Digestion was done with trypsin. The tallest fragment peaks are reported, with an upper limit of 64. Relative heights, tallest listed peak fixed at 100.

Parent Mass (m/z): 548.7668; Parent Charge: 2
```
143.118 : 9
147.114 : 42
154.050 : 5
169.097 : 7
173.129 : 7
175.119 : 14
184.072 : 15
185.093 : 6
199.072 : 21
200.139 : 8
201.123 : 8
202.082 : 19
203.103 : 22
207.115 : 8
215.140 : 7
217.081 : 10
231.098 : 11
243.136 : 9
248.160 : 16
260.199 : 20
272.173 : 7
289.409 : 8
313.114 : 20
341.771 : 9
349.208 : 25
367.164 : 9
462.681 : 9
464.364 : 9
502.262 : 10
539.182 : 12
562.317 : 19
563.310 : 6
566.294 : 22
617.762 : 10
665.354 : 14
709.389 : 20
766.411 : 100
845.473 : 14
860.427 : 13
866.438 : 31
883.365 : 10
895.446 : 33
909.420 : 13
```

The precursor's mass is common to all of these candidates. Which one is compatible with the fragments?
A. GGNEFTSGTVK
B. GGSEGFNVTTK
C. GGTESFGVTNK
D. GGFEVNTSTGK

(B)

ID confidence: very strong
Ion assignments: 147.114: y1, 173.129: internal VT-28, 184.072: b3-18, 185.093: internal TT-18, 199.072: internal SE-18, 201.123: internal VT, 202.082: b3, 203.103: internal TT, 217.081: internal SE, 248.160: y2, 313.114: b4-18, 349.208: y3, 562.317: y5, 709.389: y6, 766.411: y7, 895.446: y8